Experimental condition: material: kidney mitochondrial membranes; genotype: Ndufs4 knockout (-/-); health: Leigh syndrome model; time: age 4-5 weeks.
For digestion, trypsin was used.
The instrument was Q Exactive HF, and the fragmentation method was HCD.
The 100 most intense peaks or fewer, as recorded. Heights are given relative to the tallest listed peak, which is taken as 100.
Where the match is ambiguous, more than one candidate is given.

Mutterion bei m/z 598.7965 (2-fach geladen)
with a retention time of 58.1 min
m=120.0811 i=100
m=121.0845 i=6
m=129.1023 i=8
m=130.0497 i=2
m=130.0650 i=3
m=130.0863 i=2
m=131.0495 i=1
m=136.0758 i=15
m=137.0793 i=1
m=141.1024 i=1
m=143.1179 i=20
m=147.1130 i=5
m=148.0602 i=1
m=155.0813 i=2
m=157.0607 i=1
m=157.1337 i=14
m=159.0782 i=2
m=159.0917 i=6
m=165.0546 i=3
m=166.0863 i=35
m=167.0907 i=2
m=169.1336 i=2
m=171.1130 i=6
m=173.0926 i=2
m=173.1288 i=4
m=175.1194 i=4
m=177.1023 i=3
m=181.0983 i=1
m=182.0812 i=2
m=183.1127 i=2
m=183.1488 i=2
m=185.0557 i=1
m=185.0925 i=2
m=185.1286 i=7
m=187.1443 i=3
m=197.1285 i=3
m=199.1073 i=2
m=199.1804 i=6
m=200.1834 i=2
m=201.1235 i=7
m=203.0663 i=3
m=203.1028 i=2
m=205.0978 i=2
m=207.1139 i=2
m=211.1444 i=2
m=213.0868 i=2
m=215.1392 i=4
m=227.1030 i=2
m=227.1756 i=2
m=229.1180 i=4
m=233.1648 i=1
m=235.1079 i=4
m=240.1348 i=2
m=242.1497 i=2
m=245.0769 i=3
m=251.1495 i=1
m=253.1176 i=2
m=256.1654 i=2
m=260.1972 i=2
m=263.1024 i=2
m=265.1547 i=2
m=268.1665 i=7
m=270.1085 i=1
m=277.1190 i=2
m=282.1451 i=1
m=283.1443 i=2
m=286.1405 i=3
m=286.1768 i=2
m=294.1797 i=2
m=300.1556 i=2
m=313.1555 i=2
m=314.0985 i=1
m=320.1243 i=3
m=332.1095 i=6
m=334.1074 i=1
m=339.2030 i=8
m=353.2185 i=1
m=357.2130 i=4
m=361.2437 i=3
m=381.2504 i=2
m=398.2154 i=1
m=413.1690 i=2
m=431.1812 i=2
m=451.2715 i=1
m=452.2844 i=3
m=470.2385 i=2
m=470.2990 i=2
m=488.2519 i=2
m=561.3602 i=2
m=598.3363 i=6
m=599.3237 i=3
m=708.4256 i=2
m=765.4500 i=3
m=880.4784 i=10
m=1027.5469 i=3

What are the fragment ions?
166.09	y1
265.15	y2
185.13	b2
256.17	b3
357.21	b4
470.30	b5
339.20	b4-H2O
452.28	b5-H2O
157.13	a2
155.08	int. AT-H2O
173.09	int. AT
185.06	int. SD-H2O
187.14	int. TL-CO
197.13	int. TL-H2O
201.12	int. EV-CO
203.07	int. SD
215.14	int. TL
229.12	int. EV
245.08	int. DE
268.17	int. IAT-H2O
286.18	int. IAT
314.10	int. SDE-H2O
332.11	int. SDE
334.11	int. MSD
120.08	imm F
121.08	imm F isotope
167.09	y1 isotope

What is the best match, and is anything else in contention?
AIATLMSDEVF
Confidence in the match: 99%
Lower-ranked matches: none found

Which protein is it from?
Electrogenic sodium bicarbonate cotransporter 1 (Slc4a4, O88343), residues 343 to 353.

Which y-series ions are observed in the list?
y1 and y2.

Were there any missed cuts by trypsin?
Missed sites: 0.